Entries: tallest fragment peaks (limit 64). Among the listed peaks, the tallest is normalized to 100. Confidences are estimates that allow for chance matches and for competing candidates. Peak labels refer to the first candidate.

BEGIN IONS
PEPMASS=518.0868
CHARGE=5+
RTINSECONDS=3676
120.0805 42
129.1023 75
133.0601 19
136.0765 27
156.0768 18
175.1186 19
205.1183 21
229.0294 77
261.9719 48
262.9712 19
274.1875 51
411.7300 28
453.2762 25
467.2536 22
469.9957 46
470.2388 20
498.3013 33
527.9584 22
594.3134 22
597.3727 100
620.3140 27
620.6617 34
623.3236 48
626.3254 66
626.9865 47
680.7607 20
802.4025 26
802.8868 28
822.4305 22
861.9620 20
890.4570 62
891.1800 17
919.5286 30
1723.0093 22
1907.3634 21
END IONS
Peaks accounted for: 175.1186 = y1, 274.1875 = y2, 498.3013 = b5, 597.3727 = b6, 623.3236 = y5, 626.3254 = y18³⁺, 890.4570 = y17²⁺
Rank 1: KGVVNVLPGSGSLVGQRLSDHPDVR [0.90]
Molecular formula: C111H188N36O35; Calculated monoisotopic mass: 2585.4038 Da; Cleavages seen: 7 of 24; Protein's organism: Homo sapiens

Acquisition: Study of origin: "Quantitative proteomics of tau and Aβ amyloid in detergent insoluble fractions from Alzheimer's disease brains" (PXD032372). Origin (species): Homo sapiens. Conditions of this sample: material: frontal cortex; clinical group: Alzheimer's disease. For digestion, Lys-N was used. MS2 spectra: HCD, acquired on Orbitrap Eclipse.